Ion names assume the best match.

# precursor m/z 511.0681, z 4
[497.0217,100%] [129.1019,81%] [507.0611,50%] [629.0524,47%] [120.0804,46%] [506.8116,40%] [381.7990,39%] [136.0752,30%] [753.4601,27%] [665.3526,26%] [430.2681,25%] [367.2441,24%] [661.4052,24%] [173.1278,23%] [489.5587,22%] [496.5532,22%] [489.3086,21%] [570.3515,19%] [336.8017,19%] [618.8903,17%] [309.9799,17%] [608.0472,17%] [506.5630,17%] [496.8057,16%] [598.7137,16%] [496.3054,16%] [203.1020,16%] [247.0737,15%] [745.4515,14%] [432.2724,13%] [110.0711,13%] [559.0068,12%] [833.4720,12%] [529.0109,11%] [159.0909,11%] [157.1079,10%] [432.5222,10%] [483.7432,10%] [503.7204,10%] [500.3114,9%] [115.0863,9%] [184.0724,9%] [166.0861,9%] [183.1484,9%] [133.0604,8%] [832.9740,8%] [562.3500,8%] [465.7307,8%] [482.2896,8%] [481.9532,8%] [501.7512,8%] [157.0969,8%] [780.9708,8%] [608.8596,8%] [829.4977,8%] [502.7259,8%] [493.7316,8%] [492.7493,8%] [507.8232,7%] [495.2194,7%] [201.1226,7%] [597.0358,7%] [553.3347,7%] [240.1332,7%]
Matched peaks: 203.1020 (y2 +PS), 753.4601 (y7), 562.3500 (y10++ +TLR), 618.8903 (y11++ +L), 559.0068 (y16+++), 629.0524 (y18+++ +PL), 367.2441 (b3 +RPL), 430.2681 (b12+++), 745.4515 (y14-NH3++), 780.9708 (y15-NH3++), 829.4977 (y16-NH3++), 506.5630 (parent-H2O++++), 506.8116 (parent-NH3++++), 507.0611 (parent-NH3++++ iso1)
Proposed peptides:
1) RPLPAGGRLTLRPALRLPS (90%)
PTMs: none
Chemical formula: C91H161N31O22
Explained intensity: 27%
Backbone bonds with an ion: 6 of 18
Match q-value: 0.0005
Protein match: Alpha-L-iduronidase (IDUA, P35475)
Precursor neutral mass: 2040.243 Da
Order not fixed by the main ion series: P2-L3, P4-R8, T10-R12, P13-L17, P18-S19

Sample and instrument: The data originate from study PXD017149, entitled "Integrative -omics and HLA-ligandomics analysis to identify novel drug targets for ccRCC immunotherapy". Sample species: Homo sapiens. Which protease was used? None; the peptides were measured undigested. Instrument and fragmentation method: LTQ Orbitrap, HCD.